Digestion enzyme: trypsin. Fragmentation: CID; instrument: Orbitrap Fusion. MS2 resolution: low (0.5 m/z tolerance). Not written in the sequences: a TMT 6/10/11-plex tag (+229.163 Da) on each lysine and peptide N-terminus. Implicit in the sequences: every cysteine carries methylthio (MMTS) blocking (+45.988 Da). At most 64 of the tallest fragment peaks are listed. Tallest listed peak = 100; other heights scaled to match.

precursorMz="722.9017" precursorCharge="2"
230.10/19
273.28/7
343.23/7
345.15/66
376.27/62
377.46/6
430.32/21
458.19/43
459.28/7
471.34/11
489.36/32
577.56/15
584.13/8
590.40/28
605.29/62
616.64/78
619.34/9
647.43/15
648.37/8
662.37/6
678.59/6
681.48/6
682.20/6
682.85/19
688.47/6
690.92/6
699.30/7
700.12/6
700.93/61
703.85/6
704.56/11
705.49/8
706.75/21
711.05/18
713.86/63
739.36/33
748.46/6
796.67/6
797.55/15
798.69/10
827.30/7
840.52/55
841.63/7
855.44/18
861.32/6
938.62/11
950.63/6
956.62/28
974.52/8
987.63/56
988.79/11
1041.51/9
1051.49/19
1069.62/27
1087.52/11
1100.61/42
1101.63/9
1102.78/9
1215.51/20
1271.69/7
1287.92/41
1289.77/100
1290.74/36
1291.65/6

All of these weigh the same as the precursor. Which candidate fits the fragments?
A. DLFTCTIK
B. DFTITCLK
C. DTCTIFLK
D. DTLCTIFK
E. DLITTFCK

Option: A; peptide: DLFTCTIK. Counting the matched b and y ions gives 14 for A, 8 for B, 6 for C, 4 for D and 6 for E.

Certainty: near certain
Ions assigned:
b1	345.15
y1	376.27
y1 13C	377.46
a2	430.32
b2	458.19
b2 13C	459.28
y2-H2O	471.34
y2	489.36
y3	590.40
b3	605.29
b4-H2O	688.47
parent-H2O²⁺	713.86
y4	739.36
a5	827.30
y5	840.52
y5 13C	841.63
b5	855.44
b6-H2O	938.62
b6	956.62
y6	987.63
y6 13C	988.79
a7	1041.51
b7-H2O	1051.49
b7	1069.62
y7	1100.61
y7 13C	1101.63